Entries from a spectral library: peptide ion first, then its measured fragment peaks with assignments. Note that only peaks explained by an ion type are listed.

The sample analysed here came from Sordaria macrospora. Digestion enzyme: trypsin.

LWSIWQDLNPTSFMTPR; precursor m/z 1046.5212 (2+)
159.091	13 imm. W;
173.128	2 int. SI-28;
175.119	4 y1;
201.123	1 int. SI;
244.091	1 int. QD;
255.145	3 y2-17;
256.109	2 int. WS-18;
272.173	36 y2;
274.119	2 int. WS;
300.170	31 b2;
315.144	8 int. WQ;
357.175	1 int. QDL;
369.192	40 b3-18;
373.220	11 y3;
387.202	29 b3;
428.229	3 int. IWQ;
430.173	7 int. WQD;
472.290	4 a4;
482.277	14 b4-18;
486.250	1 y4-18;
500.286	4 b4;
504.258	7 y4;
515.260	2 int. SIWQ;
543.255	4 int. IWQD;
573.279	3 int. WSIW;
651.327	12 y5;
658.373	3 a5;
665.300	1 int. PTSFMT;
668.351	1 b5-18;
686.366	5 b5;
738.361	10 y6;
797.396	1 b6-17;
814.419	3 b6;
839.410	4 y7;
911.440	2 b7-18;
912.433	2 b7-17;
918.452	3 y8-18;
929.446	5 b7;
936.459	100 y8;
1033.481	2 y9-17;
1050.504	53 y9;
1163.589	29 y10;
1261.586	2 y11-17;
1278.613	41 y11;
1388.653	1 y12-18;
1389.651	17 y12-17;
1406.674	43 y12;
1575.728	2 y13-17;
1592.755	39 y13;
1593.758	45 y13 M+1
How sure: 99%